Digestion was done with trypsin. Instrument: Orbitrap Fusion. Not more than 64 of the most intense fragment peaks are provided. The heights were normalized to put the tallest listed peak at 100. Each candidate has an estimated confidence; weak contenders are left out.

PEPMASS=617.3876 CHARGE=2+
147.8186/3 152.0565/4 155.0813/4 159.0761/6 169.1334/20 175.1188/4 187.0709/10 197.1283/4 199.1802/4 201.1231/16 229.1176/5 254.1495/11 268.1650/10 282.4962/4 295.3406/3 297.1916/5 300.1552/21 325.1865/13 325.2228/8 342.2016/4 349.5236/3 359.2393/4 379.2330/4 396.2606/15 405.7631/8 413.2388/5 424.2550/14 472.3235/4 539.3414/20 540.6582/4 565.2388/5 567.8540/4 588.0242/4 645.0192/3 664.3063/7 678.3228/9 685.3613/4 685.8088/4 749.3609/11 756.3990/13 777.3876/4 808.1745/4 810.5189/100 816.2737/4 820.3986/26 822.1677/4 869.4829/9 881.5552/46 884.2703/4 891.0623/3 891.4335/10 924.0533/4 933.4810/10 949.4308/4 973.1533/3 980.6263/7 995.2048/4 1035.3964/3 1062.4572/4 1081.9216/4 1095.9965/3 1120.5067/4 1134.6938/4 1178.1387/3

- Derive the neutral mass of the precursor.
  The calculation (m/z − 1.00728) × 2 returns 1232.761 Da.

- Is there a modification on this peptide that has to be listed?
  The answer is no.

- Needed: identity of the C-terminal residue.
  Arginine, i.e. R.

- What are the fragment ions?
  * 175.1188 = y(1)
* 254.1495 = b(3)
* 268.1650 = int PVA
* 325.1865 = int GPVA
* 359.2393 = y(3)
* 396.2606 = a(5)
* 405.7631 = y(7)^2
* 424.2550 = b(5)
* 472.3235 = y(4)
* 539.3414 = y(10)^2
* 567.8540 = y(11)^2
* 810.5189 = y(7)
* 881.5552 = y(8)
* 980.6263 = y(9)
* 1134.6938 = y(11)

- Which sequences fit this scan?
  VGPVAPQLIALR [99%]
Looks chimeric with: DALLAALM[Oxidation]GEGR [z=2] - b(2) 187.0709, b(3) 300.1552, b(4) 413.2388, y(5) 565.2388, y(6) 678.3228, y(7) 749.3609, y(8) 820.3986, y(9) 933.4810